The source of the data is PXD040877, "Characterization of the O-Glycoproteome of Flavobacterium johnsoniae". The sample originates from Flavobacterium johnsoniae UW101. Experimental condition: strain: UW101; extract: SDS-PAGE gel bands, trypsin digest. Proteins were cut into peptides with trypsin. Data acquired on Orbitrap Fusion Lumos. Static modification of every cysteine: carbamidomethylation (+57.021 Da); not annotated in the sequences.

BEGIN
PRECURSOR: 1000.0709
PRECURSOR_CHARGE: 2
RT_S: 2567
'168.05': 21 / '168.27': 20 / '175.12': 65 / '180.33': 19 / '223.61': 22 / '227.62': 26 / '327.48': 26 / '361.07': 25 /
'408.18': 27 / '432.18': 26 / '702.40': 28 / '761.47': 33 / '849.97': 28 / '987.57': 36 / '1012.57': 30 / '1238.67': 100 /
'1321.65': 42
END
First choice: [Gln->pyro-Glu]-QAVPLIRPEAPIVGTGLER 0.60
Ion assignments: 175.12 [y1] | 1012.57 [y10] | 1238.67 [y12] | 761.47 [b7] | 987.57 [b9]